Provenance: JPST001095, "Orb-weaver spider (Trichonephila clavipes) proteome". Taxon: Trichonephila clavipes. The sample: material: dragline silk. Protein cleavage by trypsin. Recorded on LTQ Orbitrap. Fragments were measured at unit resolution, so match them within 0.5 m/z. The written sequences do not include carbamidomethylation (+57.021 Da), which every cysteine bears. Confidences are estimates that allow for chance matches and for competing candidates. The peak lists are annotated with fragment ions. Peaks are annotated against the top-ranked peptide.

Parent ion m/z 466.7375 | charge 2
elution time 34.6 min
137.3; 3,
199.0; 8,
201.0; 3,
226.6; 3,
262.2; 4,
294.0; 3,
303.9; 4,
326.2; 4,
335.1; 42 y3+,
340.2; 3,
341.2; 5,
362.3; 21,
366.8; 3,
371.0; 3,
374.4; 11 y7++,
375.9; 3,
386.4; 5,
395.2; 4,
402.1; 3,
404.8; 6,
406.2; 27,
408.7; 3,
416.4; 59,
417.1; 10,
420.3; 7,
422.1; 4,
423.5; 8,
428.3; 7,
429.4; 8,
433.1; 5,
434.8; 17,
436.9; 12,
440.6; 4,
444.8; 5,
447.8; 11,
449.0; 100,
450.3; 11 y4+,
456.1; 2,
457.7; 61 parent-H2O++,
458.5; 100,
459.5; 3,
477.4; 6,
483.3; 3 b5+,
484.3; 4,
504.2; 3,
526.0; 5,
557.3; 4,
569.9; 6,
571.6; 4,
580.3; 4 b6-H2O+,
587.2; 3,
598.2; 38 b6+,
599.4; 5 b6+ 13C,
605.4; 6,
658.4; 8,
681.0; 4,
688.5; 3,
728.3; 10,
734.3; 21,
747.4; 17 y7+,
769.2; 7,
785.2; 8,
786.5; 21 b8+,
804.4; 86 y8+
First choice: KGPAEDSTK (0.90)
Molecular formula: C38H65N11O16
Precursor mass error: -0.7 ppm
Intensity explained: 34%
Bond coverage: 5 of 8
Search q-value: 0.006
Measured neutral mass: 931.460 Da
Stretches of unproven order: P3-E5, S7-T8